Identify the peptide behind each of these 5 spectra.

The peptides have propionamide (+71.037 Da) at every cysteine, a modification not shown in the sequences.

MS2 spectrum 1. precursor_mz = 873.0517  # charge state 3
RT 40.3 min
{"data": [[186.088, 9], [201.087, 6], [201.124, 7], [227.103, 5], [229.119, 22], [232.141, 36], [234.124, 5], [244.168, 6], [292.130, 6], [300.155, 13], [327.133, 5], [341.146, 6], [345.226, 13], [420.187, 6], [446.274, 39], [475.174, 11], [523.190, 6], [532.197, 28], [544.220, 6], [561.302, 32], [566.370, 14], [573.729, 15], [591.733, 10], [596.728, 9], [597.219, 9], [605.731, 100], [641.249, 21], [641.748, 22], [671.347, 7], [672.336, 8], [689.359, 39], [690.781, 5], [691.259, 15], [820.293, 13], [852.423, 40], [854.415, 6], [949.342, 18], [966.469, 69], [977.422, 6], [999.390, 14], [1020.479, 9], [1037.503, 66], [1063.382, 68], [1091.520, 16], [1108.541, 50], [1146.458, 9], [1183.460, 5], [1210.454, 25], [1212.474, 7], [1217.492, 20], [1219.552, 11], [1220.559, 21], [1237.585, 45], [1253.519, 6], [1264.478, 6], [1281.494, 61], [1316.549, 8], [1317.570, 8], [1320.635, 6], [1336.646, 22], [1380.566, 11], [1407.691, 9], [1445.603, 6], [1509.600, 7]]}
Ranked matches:
1) (-17.03)-QM(+15.99)REM(+15.99)EENFAVEAANYQDTIGR, 0.99
Precursor mass error: +4.3 ppm | Matched intensity: 89% | Bonds covered: 17 of 21 | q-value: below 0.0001 | Protein's organism: Homo sapiens | Observed mass: 2616.133 Da | Stretches of unproven order: Q1-E4, G21-R22
Ion assignments:
m/z 232.14: y2
m/z 345.23: y3
m/z 446.27: y4
m/z 561.30: y5
m/z 689.36: y6
m/z 852.42: y7
m/z 966.47: y8
m/z 1037.50: y9
m/z 1108.54: y10
m/z 1237.59: y11
m/z 1336.65: y12
m/z 1407.69: y13
m/z 544.22: b4
m/z 691.26: b5
m/z 820.29: b6
m/z 949.34: b7
m/z 475.17: b7++
m/z 1063.38: b8
m/z 532.20: b8++
m/z 1210.45: b9
m/z 605.73: b9++
m/z 1281.49: b10
m/z 641.25: b10++
m/z 1380.57: b11
m/z 690.78: b11++
m/z 1509.60: b12
m/z 671.35: y6-H2O
m/z 672.34: y6-NH3
m/z 1020.48: y9-NH3
m/z 1091.52: y10-NH3
m/z 1220.56: y11-NH3
m/z 999.39: b8-CH4SO
m/z 523.19: b8-H2O++
m/z 1146.46: b9-CH4SO
m/z 596.73: b9-H2O++
m/z 597.22: b9-NH3++
m/z 1217.49: b10-CH4SO
m/z 1445.60: b12-CH4SO
m/z 186.09: internal-AN
m/z 201.09: internal-EA
m/z 201.12: internal-VE-CO
m/z 229.12: internal-VE
m/z 292.13: internal-YQ
m/z 300.16: internal-AVE
m/z 420.19: internal-AANY
m/z 641.75: b10++ iso1

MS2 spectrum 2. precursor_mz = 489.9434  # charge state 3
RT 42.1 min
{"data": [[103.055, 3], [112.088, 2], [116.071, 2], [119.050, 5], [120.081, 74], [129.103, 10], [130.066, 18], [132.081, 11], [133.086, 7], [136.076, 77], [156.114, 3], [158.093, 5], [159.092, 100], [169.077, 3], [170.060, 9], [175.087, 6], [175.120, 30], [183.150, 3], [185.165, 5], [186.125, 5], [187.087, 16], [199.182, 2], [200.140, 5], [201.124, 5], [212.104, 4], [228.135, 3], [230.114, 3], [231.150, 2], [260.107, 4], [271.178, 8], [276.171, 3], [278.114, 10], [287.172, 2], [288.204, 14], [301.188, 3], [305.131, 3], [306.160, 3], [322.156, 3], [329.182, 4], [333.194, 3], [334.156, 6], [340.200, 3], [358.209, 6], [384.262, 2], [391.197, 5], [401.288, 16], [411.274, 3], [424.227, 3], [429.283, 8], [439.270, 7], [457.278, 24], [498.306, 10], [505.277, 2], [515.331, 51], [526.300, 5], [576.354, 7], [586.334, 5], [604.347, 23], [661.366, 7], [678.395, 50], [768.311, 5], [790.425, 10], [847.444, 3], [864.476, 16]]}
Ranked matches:
1) KGTAVFWYNLLR, 0.99
Precursor mass error: +3.4 ppm | Matched intensity: 81% | Bonds covered: 10 of 11 | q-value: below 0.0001 | Protein's organism: Homo sapiens | Observed mass: 1466.808 Da | Stretches of unproven order: K1-G2
Ion assignments:
m/z 175.12: y1
m/z 288.20: y2
m/z 401.29: y3
m/z 515.33: y4
m/z 678.40: y5
m/z 864.48: y6
m/z 186.13: b2
m/z 287.17: b3
m/z 358.21: b4
m/z 457.28: b5
m/z 604.35: b6
m/z 790.43: b7
m/z 158.09: y1-NH3
m/z 271.18: y2-NH3
m/z 384.26: y3-NH3
m/z 498.31: y4-NH3
m/z 661.37: y5-NH3
m/z 847.44: y6-NH3
m/z 424.23: y6-NH3++
m/z 340.20: b4-H2O
m/z 439.27: b5-H2O
m/z 586.33: b6-H2O
m/z 429.28: a5
m/z 576.35: a6
m/z 200.14: internal-NL-CO
m/z 212.10: internal-GTA-H2O
m/z 228.14: internal-NL
m/z 230.11: internal-GTA
m/z 278.11: internal-YN
m/z 306.16: internal-FW-CO
m/z 329.18: internal-GTAV
m/z 334.16: internal-FW
m/z 391.20: internal-YNL
m/z 112.09: immonium R-NH3
m/z 120.08: immonium F
m/z 136.08: immonium Y
m/z 159.09: immonium W

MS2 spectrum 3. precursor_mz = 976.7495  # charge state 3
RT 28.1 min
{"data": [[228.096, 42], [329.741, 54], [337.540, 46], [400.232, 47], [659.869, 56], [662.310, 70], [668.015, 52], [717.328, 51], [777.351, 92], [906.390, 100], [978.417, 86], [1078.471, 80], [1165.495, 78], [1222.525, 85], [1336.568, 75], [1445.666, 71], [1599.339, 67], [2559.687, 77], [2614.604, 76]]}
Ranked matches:
1) KREEEEEEEGSIM(+15.99)NGSTAEDEEQTR, 0.90
Precursor mass error: +1.9 ppm | Matched intensity: 50% | Bonds covered: 8 of 24 | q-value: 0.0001 | Protein's organism: Homo sapiens | Observed mass: 2927.227 Da | Stretches of unproven order: K1-I12, T17-A18, E21-R25
Ion assignments:
m/z 662.31: y5
m/z 777.35: y6
m/z 906.39: y7
m/z 1078.47: y9
m/z 1165.50: y10
m/z 1222.53: y11
m/z 1336.57: y12
m/z 1445.67: b12

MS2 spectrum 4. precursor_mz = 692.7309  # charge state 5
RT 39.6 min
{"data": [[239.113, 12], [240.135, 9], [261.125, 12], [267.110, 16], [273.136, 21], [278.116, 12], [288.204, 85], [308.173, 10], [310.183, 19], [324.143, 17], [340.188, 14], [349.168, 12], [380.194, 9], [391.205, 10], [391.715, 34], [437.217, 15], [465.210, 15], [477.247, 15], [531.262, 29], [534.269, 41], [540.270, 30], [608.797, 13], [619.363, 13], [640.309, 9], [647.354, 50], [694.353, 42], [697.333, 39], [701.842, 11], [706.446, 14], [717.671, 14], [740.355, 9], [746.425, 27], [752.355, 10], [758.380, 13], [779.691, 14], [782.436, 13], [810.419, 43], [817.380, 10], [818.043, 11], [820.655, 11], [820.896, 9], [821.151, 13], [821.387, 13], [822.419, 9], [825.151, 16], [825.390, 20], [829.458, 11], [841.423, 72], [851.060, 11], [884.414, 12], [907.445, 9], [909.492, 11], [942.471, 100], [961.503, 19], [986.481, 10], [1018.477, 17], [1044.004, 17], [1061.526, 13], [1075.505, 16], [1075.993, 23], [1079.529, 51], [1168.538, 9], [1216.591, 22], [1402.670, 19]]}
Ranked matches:
1) YPIEHGIVTNWDDM(+15.99)EKIWHHTFYNELR, 0.99
Precursor mass error: +1.1 ppm | Matched intensity: 67% | Bonds covered: 18 of 26 | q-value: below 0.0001 | Observed mass: 3458.618 Da | Stretches of unproven order: Y1-P2, I3-E4, D12-E15, Y23-E25, L26-R27
Ion assignments:
m/z 288.20: y2
m/z 694.35: y5
m/z 841.42: y6
m/z 942.47: y7
m/z 1079.53: y8
m/z 540.27: y8++
m/z 1216.59: y9
m/z 608.80: y9++
m/z 1402.67: y10
m/z 701.84: y10++
m/z 758.38: y11++
m/z 822.42: y12++
m/z 1075.51: y16++
m/z 1168.54: y17++
m/z 817.38: y18+++
m/z 851.06: y19+++
m/z 986.48: y23+++
m/z 261.13: b2
m/z 640.31: b5
m/z 697.33: b6
m/z 349.17: b6++
m/z 810.42: b7
m/z 909.49: b8
m/z 1061.53: y8-H2O
m/z 531.26: y8-H2O++
m/z 239.11: internal-HT
m/z 267.11: internal-EH
m/z 278.12: internal-YN
m/z 308.17: internal-HGI
m/z 340.19: internal-PIE
m/z 380.19: internal-IEH
m/z 437.22: internal-IEHG
m/z 477.25: internal-PIEH
m/z 534.27: internal-PIEHG
m/z 647.35: internal-PIEHGI

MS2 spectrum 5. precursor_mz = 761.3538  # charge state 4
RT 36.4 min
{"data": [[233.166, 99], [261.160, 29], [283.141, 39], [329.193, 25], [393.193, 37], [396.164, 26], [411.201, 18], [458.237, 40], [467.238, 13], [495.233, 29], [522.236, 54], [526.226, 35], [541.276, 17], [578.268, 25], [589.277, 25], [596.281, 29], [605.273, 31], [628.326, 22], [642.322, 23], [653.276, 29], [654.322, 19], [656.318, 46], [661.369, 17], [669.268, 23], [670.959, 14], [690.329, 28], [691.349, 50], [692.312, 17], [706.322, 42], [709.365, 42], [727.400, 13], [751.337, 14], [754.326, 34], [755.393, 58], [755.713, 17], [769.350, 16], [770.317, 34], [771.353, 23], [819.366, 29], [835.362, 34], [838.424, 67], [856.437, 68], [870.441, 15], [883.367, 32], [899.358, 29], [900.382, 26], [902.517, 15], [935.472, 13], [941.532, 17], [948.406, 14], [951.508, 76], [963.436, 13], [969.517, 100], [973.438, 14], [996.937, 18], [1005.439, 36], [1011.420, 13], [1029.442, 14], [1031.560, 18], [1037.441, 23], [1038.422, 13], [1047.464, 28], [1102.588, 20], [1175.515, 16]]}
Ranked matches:
1) FLSNGHVTIPGQQDKDM(+15.99)FQETMEAM(+15.99)R, 0.90
Precursor mass error: +5.9 ppm | Matched intensity: 58% | Bonds covered: 11 of 25 | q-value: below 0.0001 | Protein's organism: Homo sapiens | Observed mass: 3041.386 Da | Stretches of unproven order: F1-L2, S3-H6, P10-F18, A24-R26
Ion assignments:
m/z 393.19: y3
m/z 522.24: y4
m/z 653.28: y5
m/z 754.33: y6
m/z 883.37: y7
m/z 1011.42: y8
m/z 1037.44: y17++
m/z 261.16: b2
m/z 656.32: b6
m/z 755.39: b7
m/z 856.44: b8
m/z 969.52: b9
m/z 329.19: y3-CH4SO
m/z 458.24: y4-CH4SO
m/z 589.28: y5-CH4SO
m/z 690.33: y6-CH4SO
m/z 819.37: y7-CH4SO
m/z 1005.44: y17-CH4SO++
m/z 838.42: b8-H2O
m/z 951.51: b9-H2O
m/z 233.17: a2
m/z 628.33: a6
m/z 283.14: internal-PGQ
m/z 396.16: internal-SNGH
m/z 411.20: internal-PGQQ
m/z 526.23: internal-PGQQD
m/z 654.32: internal-PGQQDK

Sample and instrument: Sample: Homo sapiens. Recorded for this sample: material: primary hepatic stellate cells; treatment: vehicle (PBS); time: 1 h; extract: anti-His tag co-immunoprecipitation. Enzyme: trypsin. Fragmentation was carried out by HCD, with Orbitrap Fusion as the instrument.